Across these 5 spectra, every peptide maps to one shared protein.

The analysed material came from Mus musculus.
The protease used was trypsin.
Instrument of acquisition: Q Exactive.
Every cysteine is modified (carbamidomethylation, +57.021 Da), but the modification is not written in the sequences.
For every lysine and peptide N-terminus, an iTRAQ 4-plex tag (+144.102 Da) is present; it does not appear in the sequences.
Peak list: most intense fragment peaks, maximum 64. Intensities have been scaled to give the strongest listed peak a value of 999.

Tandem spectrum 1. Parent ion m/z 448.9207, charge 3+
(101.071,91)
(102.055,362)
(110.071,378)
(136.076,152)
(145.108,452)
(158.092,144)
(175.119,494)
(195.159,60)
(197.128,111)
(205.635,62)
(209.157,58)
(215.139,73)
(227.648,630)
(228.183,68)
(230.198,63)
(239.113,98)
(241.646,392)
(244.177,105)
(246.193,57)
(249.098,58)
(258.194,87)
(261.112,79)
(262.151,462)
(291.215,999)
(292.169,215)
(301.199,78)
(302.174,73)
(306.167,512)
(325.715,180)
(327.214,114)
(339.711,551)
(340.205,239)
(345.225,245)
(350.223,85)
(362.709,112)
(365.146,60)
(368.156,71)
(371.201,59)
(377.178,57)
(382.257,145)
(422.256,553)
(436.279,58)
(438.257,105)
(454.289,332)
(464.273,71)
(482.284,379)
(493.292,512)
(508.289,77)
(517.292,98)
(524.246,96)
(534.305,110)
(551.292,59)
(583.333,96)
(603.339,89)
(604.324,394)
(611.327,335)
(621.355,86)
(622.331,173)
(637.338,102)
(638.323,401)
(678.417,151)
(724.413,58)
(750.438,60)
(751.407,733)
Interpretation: VTHELQAMK [99%]
Peak annotations: {"101.07": "Q immonium", "102.06": "E immonium", "110.07": "H immonium", "145.11": "cleaved tag", "239.11": "int(TH)", "241.65": "b3^2", "244.18": "b1", "291.22": "y1", "306.17": "b4^2", "327.21": "b2-H2O", "345.23": "b2", "362.71": "b5^2", "368.16": "int(THE)", "422.26": "y2", "454.29": "a3", "464.27": "b3-H2O", "482.28": "b3", "493.29": "y3", "551.29": "y8^2", "583.33": "a4", "603.34": "y4-H2O", "604.32": "y4-NH3", "611.33": "b4", "621.36": "y4", "724.41": "b5"}

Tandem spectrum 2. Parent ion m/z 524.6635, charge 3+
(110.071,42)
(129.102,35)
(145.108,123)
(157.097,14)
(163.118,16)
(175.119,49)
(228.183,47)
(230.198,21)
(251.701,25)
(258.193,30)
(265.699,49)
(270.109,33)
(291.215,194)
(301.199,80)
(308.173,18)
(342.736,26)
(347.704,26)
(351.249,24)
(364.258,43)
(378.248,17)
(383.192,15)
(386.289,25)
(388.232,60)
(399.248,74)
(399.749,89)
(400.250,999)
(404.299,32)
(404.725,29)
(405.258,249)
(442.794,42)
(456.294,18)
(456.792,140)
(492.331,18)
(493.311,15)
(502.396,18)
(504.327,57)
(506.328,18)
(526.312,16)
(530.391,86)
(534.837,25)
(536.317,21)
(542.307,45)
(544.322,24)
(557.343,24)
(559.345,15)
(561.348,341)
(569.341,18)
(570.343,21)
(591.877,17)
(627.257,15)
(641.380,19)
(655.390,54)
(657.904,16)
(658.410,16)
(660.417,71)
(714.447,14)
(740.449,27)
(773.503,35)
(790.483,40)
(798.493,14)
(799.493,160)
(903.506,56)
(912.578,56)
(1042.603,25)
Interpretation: LKPGDLVGVNK [99%]
Peak annotations: {"129.10": "int(VG-CO)", "145.11": "cleaved tag", "157.10": "int(VG)", "230.20": "a1", "258.19": "b1", "265.70": "b2^2", "270.11": "int(PGD)", "291.22": "y1", "342.74": "b4^2", "383.19": "int(PGDL)", "388.23": "y2-NH3", "400.25": "b5^2", "405.26": "y2", "456.79": "b6^2", "502.40": "a2", "504.33": "y3", "506.33": "b7^2", "530.39": "b2", "534.84": "b8^2", "542.31": "int(KPGD)", "544.32": "y4-NH3", "561.35": "y4", "657.90": "y10^2", "658.41": "y10^2 isotope", "660.42": "y5", "773.50": "y6", "799.49": "b5", "912.58": "b6", "1042.60": "y9"}

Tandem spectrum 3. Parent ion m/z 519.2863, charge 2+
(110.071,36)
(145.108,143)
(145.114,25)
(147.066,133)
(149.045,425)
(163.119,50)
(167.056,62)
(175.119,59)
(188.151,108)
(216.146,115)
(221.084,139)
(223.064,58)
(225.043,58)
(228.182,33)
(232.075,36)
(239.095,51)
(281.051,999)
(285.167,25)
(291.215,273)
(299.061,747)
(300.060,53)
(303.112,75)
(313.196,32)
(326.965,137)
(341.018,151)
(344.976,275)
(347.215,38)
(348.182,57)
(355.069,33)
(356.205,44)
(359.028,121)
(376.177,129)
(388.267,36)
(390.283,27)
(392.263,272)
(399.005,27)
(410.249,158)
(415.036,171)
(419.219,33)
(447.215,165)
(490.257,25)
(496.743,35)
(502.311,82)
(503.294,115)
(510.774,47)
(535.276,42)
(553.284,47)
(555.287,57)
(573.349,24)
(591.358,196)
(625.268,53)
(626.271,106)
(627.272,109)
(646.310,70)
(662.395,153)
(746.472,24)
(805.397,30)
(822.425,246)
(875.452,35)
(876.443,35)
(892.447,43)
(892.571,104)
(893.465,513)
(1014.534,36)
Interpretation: ACAAQTK [99%]
Peak annotations: {"145.11": "cleaved tag", "188.15": "a1", "216.15": "b1", "291.22": "y1", "303.11": "int(CAA)", "348.18": "a2", "376.18": "b2", "392.26": "y2", "419.22": "a3", "447.22": "b3", "502.31": "y3-H2O", "503.29": "y3-NH3", "510.77": "precursor-NH3^2", "573.35": "y4-H2O", "591.36": "y4", "646.31": "b5", "662.40": "y5", "805.40": "y6-NH3", "822.43": "y6"}

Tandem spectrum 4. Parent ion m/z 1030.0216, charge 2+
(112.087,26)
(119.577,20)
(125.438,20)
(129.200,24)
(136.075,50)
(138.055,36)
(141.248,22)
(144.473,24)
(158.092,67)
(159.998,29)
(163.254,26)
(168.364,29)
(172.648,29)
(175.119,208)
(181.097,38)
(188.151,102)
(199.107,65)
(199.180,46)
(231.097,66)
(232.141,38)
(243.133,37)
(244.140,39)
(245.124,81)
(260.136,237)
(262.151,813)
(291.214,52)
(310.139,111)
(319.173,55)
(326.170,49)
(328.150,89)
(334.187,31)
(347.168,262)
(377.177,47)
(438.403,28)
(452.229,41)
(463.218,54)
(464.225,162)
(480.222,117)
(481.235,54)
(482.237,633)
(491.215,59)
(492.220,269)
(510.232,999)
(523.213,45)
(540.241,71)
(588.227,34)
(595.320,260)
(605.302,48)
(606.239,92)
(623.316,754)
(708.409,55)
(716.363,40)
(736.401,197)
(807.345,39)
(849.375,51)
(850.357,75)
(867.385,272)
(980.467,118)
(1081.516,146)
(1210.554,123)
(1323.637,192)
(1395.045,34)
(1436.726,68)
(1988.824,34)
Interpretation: DSYLILETLPTEYDSR [99%]
Peak annotations: {"112.09": "R-NH3 immonium", "136.08": "Y immonium", "158.09": "y1-NH3", "175.12": "y1", "181.10": "int(PT-H2O)", "199.11": "int(PT)", "231.10": "int(ET)", "232.14": "a1", "243.13": "int(LE)", "244.14": "y2-H2O", "245.12": "y2-NH3", "260.14": "b1", "262.15": "y2", "310.14": "int(PTE-H2O)", "319.17": "a2", "328.15": "int(PTE)", "347.17": "b2", "377.18": "y3", "482.24": "a3", "491.22": "int(PTEY)", "492.22": "b3-H2O", "510.23": "b3", "523.21": "y4-NH3", "540.24": "y4", "595.32": "a4", "605.30": "b4-H2O", "606.24": "int(PTEYD)", "623.32": "b4", "708.41": "a5", "736.40": "b5", "849.38": "y7-H2O", "850.36": "y7-NH3", "867.39": "y7", "980.47": "y8", "1081.52": "y9", "1210.55": "y10", "1323.64": "y11", "1436.73": "y12"}

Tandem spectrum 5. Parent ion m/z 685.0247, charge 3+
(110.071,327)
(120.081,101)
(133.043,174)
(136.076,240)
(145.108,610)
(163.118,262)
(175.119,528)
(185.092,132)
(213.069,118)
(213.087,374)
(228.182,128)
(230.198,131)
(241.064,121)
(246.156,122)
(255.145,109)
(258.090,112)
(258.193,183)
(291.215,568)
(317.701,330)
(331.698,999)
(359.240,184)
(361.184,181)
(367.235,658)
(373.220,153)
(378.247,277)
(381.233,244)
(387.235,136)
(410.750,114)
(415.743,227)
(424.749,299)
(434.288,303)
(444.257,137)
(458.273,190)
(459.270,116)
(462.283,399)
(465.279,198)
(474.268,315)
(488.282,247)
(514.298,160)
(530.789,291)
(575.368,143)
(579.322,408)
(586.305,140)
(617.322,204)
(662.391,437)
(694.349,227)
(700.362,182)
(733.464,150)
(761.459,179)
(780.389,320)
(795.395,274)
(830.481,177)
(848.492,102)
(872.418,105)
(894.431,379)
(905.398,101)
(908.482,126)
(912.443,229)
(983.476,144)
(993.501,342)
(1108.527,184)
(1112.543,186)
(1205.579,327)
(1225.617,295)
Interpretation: KMNVSPDVNYEELAR [99%]
Peak annotations: {"136.08": "Y immonium", "145.11": "cleaved tag", "175.12": "y1", "246.16": "y2", "331.70": "b3^2", "359.24": "y3", "381.23": "b4^2", "415.74": "b5-H2O^2", "424.75": "b5^2", "488.28": "y4", "530.79": "b7^2", "617.32": "y5", "662.39": "b3", "733.46": "a4", "761.46": "b4", "780.39": "y6", "830.48": "b5-H2O", "848.49": "b5", "894.43": "y7", "993.50": "y8", "1108.53": "y9", "1205.58": "y10"}

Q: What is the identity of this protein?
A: 26S proteasome regulatory subunit 6A (Psmc3, O88685).

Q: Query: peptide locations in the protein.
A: VTHELQAMK (65-73), LKPGDLVGVNK (148-158), DSYLILETLPTEYDSR (159-174), ACAAQTK (242-248), KMNVSPDVNYEELAR (375-389).

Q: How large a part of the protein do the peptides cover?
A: 58 of 442 residues; coverage 13%.